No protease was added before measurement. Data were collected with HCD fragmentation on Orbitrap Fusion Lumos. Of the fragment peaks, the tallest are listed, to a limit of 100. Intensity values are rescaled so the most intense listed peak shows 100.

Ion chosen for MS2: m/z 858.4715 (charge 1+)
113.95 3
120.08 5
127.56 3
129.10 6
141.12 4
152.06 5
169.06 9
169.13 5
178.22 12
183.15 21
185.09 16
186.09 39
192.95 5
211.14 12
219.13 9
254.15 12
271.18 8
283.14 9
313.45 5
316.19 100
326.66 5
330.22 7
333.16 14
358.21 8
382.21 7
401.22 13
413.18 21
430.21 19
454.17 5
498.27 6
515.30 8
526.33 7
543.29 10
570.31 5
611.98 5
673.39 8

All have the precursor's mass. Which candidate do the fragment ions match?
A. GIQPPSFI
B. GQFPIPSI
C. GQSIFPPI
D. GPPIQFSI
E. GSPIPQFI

B

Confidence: 99%
Peak assignments: 120.08 = imm(F), 183.15 = PI-CO internal, 185.09 = PS internal, 186.09 = b2, 211.14 = PI internal, 219.13 = y2, 316.19 = y3, 333.16 = b3, 358.21 = FPI internal, 413.18 = b4-NH3, 430.21 = b4, 515.30 = a5, 526.33 = y5, 543.29 = b5, 673.39 = y6